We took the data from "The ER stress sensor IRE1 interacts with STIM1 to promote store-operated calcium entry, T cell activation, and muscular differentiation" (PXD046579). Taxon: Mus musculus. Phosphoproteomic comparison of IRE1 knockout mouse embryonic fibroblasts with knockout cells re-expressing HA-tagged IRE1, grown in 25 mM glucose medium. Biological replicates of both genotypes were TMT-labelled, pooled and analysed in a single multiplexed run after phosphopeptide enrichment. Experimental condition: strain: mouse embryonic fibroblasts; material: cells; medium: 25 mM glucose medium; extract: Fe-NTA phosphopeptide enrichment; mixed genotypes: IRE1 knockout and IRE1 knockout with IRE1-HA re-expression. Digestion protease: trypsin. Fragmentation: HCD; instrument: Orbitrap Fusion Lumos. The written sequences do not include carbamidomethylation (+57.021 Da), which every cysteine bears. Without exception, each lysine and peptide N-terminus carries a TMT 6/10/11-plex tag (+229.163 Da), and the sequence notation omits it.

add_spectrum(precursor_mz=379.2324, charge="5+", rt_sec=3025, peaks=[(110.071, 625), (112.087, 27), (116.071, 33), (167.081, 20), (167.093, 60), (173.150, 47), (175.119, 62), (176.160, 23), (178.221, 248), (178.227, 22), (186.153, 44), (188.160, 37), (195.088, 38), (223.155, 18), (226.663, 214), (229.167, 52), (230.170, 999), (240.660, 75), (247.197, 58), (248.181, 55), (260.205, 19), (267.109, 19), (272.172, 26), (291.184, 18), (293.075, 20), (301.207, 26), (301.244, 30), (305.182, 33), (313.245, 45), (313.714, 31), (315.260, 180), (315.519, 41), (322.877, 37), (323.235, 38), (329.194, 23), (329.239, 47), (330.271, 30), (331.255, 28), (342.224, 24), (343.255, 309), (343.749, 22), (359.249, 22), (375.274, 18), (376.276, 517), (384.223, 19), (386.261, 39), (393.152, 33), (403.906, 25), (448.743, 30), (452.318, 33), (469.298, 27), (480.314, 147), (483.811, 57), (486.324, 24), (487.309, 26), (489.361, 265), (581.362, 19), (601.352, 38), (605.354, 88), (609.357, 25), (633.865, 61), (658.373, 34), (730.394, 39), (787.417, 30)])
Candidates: {"IHEKQDGHIK": "99%"}
Molecular formula: C76[13C]12H145N20[15N]3O22; Calculated monoisotopic mass: 1891.1248 Da; Precursor mass error: +0.4 ppm; Bonds covered: 8 of 9; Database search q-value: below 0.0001
Fragment ions: 110.07 [imm H], 167.09 [int(GH-28)], 195.09 [int(GH)], 230.17 [cleaved tag], 240.66 [b2(2+)], 267.11 [int(HE)], 305.18 [b3(2+)], 313.71 [y3(2+)], 315.26 [a1], 322.88 [b4(3+)], 342.22 [y4(2+)], 343.26 [b1], 359.25 [y1-17], 376.28 [y1], 403.91 [b6(3+)], 452.32 [a2], 469.30 [int(EK-18)], 480.31 [b2], 483.81 [b4(2+)], 486.32 [int(KQ)], 487.31 [int(EK)], 489.36 [y2], 581.36 [a3], 601.35 [int(KQD)], 605.35 [b6(2+)], 609.36 [b3], 633.87 [b7(2+)], 658.37 [int(KQDG)], 730.39 [int(EKQD)]